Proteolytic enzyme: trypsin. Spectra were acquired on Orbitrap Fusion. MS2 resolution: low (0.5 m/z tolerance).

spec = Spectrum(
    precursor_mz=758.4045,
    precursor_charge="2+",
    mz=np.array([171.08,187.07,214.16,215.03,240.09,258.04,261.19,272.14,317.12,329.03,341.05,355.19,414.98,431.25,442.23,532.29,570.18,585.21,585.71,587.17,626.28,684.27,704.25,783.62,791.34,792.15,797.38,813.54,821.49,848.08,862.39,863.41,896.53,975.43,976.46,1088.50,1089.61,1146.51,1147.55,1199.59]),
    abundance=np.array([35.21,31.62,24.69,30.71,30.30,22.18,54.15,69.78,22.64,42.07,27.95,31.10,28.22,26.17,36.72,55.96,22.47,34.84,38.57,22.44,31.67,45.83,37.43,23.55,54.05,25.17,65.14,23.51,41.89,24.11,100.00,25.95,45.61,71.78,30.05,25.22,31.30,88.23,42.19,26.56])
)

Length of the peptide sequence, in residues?
16 residues in total.

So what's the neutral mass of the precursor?
It is 1514.794 Da, since (m/z − 1.00728) × 2 gives that value.

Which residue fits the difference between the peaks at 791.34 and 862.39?
The gap is 71.05, which matches alanine (A), residue mass 71.04.

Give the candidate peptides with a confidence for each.
VAEQLLASGDTGLGGK (confident, 99%)

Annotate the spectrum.
862.39 [y10]; 975.43 [y11]; 272.14 [a3]; 532.29 [y6]; 261.19 [y3]; 791.34 [y9]; 704.25 [y8]; 171.08 [b2]; 976.46 [y11+i]; 1199.59 [y13-NH3]; 431.25 [y5]; 863.41 [y10+i]; 1088.50 [y12]; 792.15 [y9+i]

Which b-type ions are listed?
b2.

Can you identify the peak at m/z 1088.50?
The ion y12 accounts for m/z 1088.50: the last 12 residues (LLASGDTGLGGK), charge 1+.